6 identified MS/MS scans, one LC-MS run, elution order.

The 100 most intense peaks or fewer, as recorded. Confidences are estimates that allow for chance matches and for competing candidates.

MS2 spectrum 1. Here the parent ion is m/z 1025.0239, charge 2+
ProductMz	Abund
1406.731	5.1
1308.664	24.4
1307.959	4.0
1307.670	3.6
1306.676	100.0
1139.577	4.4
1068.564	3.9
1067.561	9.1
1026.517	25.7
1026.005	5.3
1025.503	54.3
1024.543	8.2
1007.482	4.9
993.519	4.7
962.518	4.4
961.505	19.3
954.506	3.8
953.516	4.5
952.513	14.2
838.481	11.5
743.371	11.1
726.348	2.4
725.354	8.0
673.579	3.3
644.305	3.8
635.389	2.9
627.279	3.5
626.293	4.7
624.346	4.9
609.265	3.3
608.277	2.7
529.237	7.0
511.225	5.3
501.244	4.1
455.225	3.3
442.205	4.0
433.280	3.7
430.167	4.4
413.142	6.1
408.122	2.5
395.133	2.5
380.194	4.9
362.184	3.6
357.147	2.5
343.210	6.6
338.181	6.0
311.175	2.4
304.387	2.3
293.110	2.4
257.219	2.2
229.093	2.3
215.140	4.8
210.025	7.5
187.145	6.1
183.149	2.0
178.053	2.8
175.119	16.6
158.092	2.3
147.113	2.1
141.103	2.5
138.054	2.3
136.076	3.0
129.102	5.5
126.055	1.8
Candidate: TLSGGGGNVPAADNTLGTKYR
Chance of being right: 90%
Alternative assignments: n/a
Precursor error: +2.2 ppm
Cleavages seen: 9 of 20
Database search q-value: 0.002
Source protein: IPTL-CTERM protein sorting domain-containing protein (MELA_00855, A0A564ZIL9)
Neutral mass: 2048.033 Da
Peptide ends: one end was not made by the enzyme
Assignments: y12 (1306.68), y1 (175.12), y8 (952.51), y7 (838.48), b9 (743.37), y9 (1067.56), b9-H2O (725.35), a2 (187.15), y2 (338.18), y5 (624.35), b2 (215.14), b8-H2O (626.29), y8 13C (953.52), y9 13C (1068.56), b8 (644.31), y12 13C (1307.67), b8-NH3 (627.28), b6-H2O (455.23), imm. Y (136.08), b9-NH3 (726.35), y1-NH3 (158.09), internal-GGN (229.09)

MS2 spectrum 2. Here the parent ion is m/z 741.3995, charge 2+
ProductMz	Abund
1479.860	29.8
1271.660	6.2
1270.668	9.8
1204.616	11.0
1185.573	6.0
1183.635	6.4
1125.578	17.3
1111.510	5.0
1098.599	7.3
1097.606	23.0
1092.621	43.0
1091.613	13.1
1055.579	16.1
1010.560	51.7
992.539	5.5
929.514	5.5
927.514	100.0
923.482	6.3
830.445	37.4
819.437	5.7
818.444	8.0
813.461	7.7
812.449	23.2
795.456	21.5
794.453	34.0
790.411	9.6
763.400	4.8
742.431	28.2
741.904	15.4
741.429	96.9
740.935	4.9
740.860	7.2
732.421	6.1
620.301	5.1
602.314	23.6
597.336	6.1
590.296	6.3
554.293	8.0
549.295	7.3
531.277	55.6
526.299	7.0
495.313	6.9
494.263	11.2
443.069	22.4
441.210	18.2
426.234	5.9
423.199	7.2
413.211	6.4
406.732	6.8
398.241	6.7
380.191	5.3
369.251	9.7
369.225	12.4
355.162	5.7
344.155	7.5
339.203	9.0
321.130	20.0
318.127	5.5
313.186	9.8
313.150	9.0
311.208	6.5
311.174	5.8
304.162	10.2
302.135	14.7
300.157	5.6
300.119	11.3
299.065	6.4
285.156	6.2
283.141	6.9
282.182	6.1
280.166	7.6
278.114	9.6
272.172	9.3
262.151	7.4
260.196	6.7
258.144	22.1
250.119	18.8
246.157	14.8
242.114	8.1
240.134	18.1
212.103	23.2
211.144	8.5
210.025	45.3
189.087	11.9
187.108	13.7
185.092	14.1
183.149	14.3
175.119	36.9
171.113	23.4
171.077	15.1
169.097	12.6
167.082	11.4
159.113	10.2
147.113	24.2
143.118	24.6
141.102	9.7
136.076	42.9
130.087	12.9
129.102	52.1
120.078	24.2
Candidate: IPSGAGAPPAIDSSLK as its M+1 isotope
Chance of being right: 90%
Alternative assignments: n/a
Cleavages seen: 8 of 15
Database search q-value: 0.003
Source protein: UPF0182 protein MELA_01414 (MELA_01414, A0A564ZI75)
Neutral mass: 1480.784 Da (M+1 peak)
Assignments: y9 (927.51), y5-H2O (531.28), y1-H2O (129.10), y1 (147.11), y8-H2O (812.45), internal-PSGAGA (441.21), y11 (1055.58), a2 (183.15), y1-NH3 (130.09), internal-PPAID (494.26), y14 (1270.67), internal-PSGA (313.15), b2 (211.14), internal-PSG (242.11), b7 (554.29), b3-H2O (280.17), y5 (549.30), a7 (526.30), y8-H2O^2 (406.73), y2 (260.20), a5 (398.24), y13 (1183.64), internal-PAI (282.18), b5 (426.23), b10 (819.44), internal-AID (300.16)

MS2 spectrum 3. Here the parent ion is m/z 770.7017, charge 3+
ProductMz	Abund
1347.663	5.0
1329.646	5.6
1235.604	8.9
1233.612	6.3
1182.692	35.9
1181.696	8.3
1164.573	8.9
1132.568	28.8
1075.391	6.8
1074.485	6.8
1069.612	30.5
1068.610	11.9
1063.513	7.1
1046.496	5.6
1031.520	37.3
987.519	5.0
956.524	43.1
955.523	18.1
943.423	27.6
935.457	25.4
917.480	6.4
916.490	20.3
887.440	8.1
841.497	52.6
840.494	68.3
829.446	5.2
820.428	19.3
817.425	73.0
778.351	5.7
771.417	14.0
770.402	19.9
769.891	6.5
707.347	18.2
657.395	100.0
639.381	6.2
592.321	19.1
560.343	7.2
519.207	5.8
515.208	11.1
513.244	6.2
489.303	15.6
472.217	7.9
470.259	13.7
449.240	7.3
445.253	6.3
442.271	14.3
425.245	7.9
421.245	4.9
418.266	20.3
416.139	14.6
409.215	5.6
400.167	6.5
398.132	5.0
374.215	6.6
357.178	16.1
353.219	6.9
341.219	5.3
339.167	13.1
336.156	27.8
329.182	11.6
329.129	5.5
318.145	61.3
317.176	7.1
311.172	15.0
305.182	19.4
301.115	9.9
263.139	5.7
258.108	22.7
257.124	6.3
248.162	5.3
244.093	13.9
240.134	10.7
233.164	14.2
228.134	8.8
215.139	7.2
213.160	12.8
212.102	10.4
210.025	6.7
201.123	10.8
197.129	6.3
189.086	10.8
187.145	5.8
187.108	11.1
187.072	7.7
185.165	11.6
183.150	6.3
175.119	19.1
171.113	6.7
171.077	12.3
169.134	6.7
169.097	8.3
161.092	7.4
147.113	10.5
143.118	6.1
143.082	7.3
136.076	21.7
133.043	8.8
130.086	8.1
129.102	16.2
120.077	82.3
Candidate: HQYSLEQGMATQDLDFAAQR as its M+1 isotope
Chance of being right: 90%
Alternative assignments: n/a
Cleavages seen: 11 of 19
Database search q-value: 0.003
Source protein: Phosphate-selective porin O and P (MELA_02437, A0A564ZLJ6)
Neutral mass: 2309.083 Da (M+1 peak)
Assignments: b8 (943.42), y8 (935.46), imm. Y (136.08), y7 (820.43), y1 (175.12), y5 (592.32), y6 (707.35), y11 (1235.60), y10 (1164.57), b8^2 (472.22), y9 (1063.51), y3 (374.22), y4 (445.25), y9-NH3 (1046.50)

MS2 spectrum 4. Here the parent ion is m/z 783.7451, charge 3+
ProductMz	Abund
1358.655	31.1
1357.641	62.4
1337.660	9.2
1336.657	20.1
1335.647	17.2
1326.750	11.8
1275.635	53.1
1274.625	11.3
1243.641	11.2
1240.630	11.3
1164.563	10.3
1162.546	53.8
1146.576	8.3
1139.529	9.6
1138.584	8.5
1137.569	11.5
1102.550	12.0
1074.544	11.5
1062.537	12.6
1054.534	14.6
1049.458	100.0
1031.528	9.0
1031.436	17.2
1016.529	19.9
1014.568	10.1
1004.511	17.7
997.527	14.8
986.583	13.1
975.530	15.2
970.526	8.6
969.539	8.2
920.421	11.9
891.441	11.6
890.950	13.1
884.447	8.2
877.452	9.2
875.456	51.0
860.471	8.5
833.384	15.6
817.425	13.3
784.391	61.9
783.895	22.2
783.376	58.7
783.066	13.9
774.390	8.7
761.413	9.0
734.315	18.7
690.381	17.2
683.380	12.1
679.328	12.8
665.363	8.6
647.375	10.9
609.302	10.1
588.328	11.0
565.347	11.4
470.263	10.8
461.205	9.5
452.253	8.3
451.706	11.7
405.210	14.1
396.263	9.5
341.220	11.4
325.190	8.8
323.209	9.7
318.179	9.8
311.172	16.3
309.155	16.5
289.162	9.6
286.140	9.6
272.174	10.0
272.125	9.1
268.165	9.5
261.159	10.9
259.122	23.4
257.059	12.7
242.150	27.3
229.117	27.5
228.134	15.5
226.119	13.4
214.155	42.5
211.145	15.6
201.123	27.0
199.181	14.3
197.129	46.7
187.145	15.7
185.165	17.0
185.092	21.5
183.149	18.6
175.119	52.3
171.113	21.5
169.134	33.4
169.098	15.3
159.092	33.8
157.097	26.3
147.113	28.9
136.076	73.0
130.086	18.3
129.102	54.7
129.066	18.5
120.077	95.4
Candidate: QIVEVGGPVIPSFEGGATALSGGGK + a sodium ion in place of a proton (+21.982 Da) (site open)
Chance of being right: 90%
Alternative assignments: n/a
Source protein: Methane monooxygenase (MELA_02441, A0A564ZMG2)
Neutral mass: 2348.213 Da
Assignments: y15 (1357.64), y1-H2O (129.10), y11 (875.46), a2 (214.16), y15 13C (1358.66), y1 (147.11), b2 (242.15), y1-NH3 (130.09), y8 (690.38), internal-VGGP (311.17), y23^2 (1054.53), y5 (405.21), y20^2 (890.95), y15^2 (679.33), b7 (683.38), b3 (341.22), y3 (261.16), b4 (470.26), y4 (318.18), b3-H2O (323.21), internal-EVG (286.14), y9 (761.41), b7-H2O (665.36), b4-H2O (452.25)

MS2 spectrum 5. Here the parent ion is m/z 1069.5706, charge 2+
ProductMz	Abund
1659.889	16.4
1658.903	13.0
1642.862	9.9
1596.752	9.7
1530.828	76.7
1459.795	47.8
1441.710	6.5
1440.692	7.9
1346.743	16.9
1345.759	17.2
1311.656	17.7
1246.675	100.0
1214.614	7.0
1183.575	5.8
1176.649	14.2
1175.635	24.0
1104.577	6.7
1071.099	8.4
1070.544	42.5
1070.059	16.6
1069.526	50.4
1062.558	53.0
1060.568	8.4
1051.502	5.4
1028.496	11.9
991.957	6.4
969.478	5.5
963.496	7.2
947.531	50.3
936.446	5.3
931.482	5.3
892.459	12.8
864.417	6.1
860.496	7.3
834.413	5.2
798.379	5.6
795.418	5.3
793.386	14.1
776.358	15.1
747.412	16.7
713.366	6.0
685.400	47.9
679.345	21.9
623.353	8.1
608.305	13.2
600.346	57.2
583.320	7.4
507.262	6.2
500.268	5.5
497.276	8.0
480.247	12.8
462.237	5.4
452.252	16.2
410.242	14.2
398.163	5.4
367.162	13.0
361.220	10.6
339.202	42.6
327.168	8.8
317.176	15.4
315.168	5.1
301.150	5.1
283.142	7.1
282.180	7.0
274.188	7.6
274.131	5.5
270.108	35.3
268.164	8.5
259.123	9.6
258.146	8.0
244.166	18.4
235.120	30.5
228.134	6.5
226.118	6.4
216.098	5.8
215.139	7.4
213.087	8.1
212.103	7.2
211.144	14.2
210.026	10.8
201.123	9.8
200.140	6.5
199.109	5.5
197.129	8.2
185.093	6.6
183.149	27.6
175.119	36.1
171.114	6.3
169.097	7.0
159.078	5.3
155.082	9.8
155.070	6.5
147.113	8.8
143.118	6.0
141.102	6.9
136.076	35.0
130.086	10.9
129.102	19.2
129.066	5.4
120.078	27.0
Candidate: PGDPLQANVAIDSLFPAASVR
Chance of being right: 99%
Alternative assignments: n/a
Precursor error: +4.6 ppm
Cleavages seen: 17 of 20
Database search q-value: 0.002
Source protein: IPTL-CTERM protein sorting domain-containing protein (MELA_00855, A0A564ZIL9)
Neutral mass: 2137.127 Da
Peptide ends: one end was not made by the enzyme
Assignments: y12 (1246.68), y15 (1530.83), y6 (600.35), y10 (1062.56), y9 (947.53), y14 (1459.80), internal-PLQ (339.20), y1 (175.12), b3 (270.11), internal-PL-CO (183.15), imm. F (120.08), y11 (1175.64), b7 (679.35), y13 (1345.76), y7 (747.41), a5 (452.25), b8-NH3 (776.36), internal-PLQA (410.24), internal-PL (211.14), b8 (793.39), b6 (608.31), b4 (367.16), y16 (1658.90), b5 (480.25), b9 (892.46), y3 (361.22), internal-SL (201.12), b2 (155.08), internal-PAAS (327.17), precursor-H2O^2 (1060.57), internal-PLQANV (623.35), internal-DP (213.09), internal-ASV (258.15), y2 (274.19), y6-NH3 (583.32), y8 (860.50), b10 (963.50), internal-PA (169.10), internal-PA-CO (141.10), internal-DP-CO (185.09), internal-VA (171.11), internal-VA-CO (143.12), b5-H2O (462.24), internal-AS (159.08)

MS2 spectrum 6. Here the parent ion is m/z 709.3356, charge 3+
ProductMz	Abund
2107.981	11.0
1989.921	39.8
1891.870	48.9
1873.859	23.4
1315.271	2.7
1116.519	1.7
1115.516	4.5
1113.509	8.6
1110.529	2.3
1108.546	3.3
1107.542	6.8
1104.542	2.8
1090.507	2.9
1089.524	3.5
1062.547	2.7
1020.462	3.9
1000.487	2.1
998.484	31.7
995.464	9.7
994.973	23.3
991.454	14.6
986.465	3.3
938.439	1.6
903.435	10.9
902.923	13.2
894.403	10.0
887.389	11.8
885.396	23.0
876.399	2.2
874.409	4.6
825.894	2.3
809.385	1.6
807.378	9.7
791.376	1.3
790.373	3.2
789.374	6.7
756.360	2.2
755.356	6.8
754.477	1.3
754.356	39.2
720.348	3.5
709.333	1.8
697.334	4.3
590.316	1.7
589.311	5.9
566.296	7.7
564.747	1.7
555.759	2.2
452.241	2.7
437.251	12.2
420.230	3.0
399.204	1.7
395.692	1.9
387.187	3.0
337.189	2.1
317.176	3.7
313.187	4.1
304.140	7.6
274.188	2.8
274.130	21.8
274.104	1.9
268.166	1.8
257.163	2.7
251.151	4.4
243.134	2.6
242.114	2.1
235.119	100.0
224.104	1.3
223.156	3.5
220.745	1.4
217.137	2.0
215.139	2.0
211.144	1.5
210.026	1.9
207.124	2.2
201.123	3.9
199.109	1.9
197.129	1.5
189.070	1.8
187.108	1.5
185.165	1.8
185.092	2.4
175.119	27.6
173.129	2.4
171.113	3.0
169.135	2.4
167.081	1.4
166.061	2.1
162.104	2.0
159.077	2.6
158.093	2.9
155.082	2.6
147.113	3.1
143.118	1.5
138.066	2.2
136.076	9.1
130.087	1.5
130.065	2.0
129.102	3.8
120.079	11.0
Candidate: HPSGPLMSIADLMGMEYVR plus a sodium ion in place of a proton (+21.982 Da), site not determined
Chance of being right: 90%
Alternative assignments: n/a
Source protein: Ammonia monooxygenase (MELA_02442, A0A564ZNC4)
Neutral mass: 2124.985 Da
Assignments: b2 (235.12), y17 (1891.87), y6 (754.36), y8 (998.48), y1 (175.12), y17-H2O (1873.86), y18^2 (994.97), y7 (885.40), y16^2 (902.92), y3 (437.25), y16-NH3^2 (894.40), b8 (807.38), imm. Y (136.08), y4 (566.30), b3-H2O (304.14), y6 13C (755.36), b8-H2O (789.37), b6 (589.31), y15^2 (874.41), y5 (697.33), internal-SI (201.12), b7 (720.35), y18-NH3^2 (986.47), b8-H2O 13C (790.37), y3-NH3 (420.23), y1-NH3 (158.09), y2 (274.19), y2-NH3 (257.16), internal-GP (155.08), internal-SI-CO (173.13), internal-PS (185.09), y14^2 (825.89), y6 13C2 (756.36), b11-H2O^2 (555.76), a2 (207.12), internal-PSG (242.11), internal-MG (189.07), precursor^3 (709.33), internal-GPL (268.17), internal-GPLM (399.20), b6 13C (590.32), internal-PL (211.14), internal-PS-H2O (167.08), b8-H2O 13C2 (791.38), internal-PSG-H2O (224.10)

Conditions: The sample originates from Candidatus Methylomirabilis lanthanidiphila. The study asks what gives Methylomirabilis lanthanidiphila its polygonal cell shape and identifies its surface layer (S-layer) protein. S-layer patches were enriched from an anaerobic methane-oxidizing bioreactor enrichment culture by SDS boiling and ultracentrifugation, then digested in solution and analysed by shotgun proteomics, including a check for glycosylation. Sample details: material: enriched S-layer patches from bioreactor enrichment culture; medium: nitrite mineral medium with methane; extract: S-layer enrichment (SDS boiling, ultracentrifugation). The peptides come from proteins digested with trypsin. The mass spectrometer was Q Exactive.